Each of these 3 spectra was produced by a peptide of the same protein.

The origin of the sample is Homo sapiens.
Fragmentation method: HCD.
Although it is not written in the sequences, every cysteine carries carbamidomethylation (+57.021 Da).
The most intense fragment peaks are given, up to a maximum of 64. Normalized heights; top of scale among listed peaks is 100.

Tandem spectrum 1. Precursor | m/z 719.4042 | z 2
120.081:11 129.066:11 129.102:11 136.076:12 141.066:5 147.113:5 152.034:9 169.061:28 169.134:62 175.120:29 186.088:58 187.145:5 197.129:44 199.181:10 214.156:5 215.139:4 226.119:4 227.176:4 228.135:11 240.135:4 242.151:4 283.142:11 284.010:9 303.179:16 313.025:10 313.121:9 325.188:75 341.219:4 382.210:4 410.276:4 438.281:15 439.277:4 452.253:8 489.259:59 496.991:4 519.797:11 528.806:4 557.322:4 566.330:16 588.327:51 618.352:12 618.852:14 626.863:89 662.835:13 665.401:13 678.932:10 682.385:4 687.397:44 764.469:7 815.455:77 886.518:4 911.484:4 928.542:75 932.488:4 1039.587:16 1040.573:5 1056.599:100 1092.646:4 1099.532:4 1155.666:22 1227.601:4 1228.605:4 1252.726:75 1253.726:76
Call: GQPVQLQVVWQR
Chance of being right: 0.99
Ion assignments: y8+ 1056.60, y10++ 626.86, y6+ 815.46, y10+ 13C 1253.73, QPV internal 325.19, y7+ 928.54, y10+ 1252.73, PV-CO internal 169.13, y3+ 489.26, b2+ 186.09, y4+ 588.33, PV internal 197.13, y5+ 687.40, y1+ 175.12, b2-NH3+ 169.06, y9+ 1155.67, PVQLQ internal 566.33, y2+ 303.18, y10-NH3++ 13C 618.85, PVQLQV internal 665.40, y10-NH3++ 618.35, b3+ 283.14, VQ internal 228.14, QL-CO internal 214.16, b4+ 382.21, QL internal 242.15, y11-NH3++ 682.39, QP internal 226.12, y8++ 528.81, VQL internal 341.22

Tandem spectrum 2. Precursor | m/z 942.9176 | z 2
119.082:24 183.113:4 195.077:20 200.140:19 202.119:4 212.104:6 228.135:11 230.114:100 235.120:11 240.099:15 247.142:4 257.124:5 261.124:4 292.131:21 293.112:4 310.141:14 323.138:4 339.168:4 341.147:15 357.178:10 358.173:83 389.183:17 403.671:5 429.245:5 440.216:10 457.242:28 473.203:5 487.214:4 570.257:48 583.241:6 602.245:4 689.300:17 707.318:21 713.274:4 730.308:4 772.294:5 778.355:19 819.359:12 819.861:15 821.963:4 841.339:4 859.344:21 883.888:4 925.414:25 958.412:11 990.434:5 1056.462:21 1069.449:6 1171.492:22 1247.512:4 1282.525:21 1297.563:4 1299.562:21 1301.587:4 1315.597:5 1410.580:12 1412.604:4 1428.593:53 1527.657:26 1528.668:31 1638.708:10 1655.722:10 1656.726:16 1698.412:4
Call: TQQVEQDMFAHPYQY
Chance of being right: 0.99
Ion assignments: b2+ 230.11, b3+ 358.17, y11+ 1428.59, y4+ 570.26, y12+ 13C 1528.67, b4+ 457.24, y12+ 1527.66, y9+ 1171.49, y2-H2O+ 292.13, y10-NH3+ 1282.53, y10+ 1299.56, y8+ 1056.46, y5+ 707.32, QV-CO internal 200.14, y6+ 778.36, PYQ internal 389.18, y13+ 13C 1656.73, y13-H2O++ 13C 819.86, b3-NH3+ 341.15, y2+ 310.14, y13-H2O++ 819.36, y11-H2O+ 1410.58, QV internal 228.14, HP internal 235.12, b4-NH3+ 440.22, y13-NH3+ 1638.71, QVE internal 357.18, y13+ 1655.72, b2-H2O+ 212.10, a4+ 429.25, QQ internal 257.12, y3+ 473.20, y2-NH3+ 293.11, MFAH internal 487.21, QVE-H2O internal 339.17, y14-NH3++ 883.89, b11-H2O+ 1297.56, a2+ 202.12, PY internal 261.12

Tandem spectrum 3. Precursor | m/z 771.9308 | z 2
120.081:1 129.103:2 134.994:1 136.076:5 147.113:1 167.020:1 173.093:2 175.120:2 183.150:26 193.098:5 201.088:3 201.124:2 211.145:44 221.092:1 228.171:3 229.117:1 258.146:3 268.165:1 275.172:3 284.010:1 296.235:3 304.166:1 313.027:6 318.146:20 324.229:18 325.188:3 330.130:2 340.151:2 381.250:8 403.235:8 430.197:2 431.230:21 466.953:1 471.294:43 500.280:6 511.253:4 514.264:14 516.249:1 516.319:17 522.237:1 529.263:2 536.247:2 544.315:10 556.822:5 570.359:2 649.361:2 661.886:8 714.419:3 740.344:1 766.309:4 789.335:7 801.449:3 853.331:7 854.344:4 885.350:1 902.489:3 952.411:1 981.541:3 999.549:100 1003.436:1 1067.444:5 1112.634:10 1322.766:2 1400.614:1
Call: GYPIIPTSGSVPVQK
Chance of being right: 0.99
Ion assignments: y10+ 999.55, PI internal 211.15, y4+ 471.29, PI-CO internal 183.15, b4+ 431.23, b3+ 318.15, PII internal 324.23, a5+ 516.32, y11+ 1112.63, b5+ 544.32, a4+ 403.24, y13++ 661.89, y10++ 500.28, immonium Y 136.08, y11++ 556.82, a2+ 193.10, PVQ internal 325.19, y9+ 902.49, y2-NH3+ 258.15, y7+ 714.42, y8+ 801.45, y10-H2O+ 981.54, y2+ 275.17, PTSGSV internal 529.26, y1-H2O+ 129.10, y13+ 1322.77, PTSGS internal 430.20, y5+ 570.36, y1+ 147.11, b2+ 221.09

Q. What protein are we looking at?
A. Exosome complex component 10 (EXOSC10, Q01780).

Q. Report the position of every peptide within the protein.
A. TQQVEQDMFAHPYQY (246-260), GQPVQLQVVWQR (461-472), GYPIIPTSGSVPVQK (619-633).

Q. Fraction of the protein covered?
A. 42 of 885 residues, which is 5%.